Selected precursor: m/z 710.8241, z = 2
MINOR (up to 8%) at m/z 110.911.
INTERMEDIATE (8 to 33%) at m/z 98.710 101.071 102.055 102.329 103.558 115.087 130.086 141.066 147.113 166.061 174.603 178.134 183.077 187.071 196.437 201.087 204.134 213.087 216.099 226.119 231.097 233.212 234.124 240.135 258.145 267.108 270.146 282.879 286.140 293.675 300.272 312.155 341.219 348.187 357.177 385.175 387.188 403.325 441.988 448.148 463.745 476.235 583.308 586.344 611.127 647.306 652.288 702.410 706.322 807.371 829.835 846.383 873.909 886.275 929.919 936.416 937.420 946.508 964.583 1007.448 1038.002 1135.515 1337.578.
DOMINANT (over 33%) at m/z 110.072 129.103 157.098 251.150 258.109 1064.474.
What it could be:
* VGEAGAETTEAEEK (confident)
Elemental formula: C57H93N15O27
Precursor error: -2.0 ppm
From protein: Paralemmin 3 (palm3, A0A671U101)
Residues: 114-127
Organism: Sparus aurata
Order taken from the database: V1-G2, T9-E10, A11-E13
Fragment annotation:
147.113 y1
476.235 y4
706.322 y6
807.371 y7
936.416 y8
1007.448 y9
1064.474 y10
1135.515 y11
157.098 b2
286.140 b3
357.177 b4
130.086 y1-NH3
387.188 y3-H2O
652.288 y13-H2O++
129.103 a2
258.145 a3
258.109 int. GEA
102.055 imm(E)
937.420 y8 iso1

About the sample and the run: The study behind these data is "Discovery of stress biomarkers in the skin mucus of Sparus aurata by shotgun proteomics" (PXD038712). Material from Sparus aurata was analysed. Experimental condition: material: skin mucus; treatment: hypoxia. Protease used: trypsin. Instrument used: Q Exactive.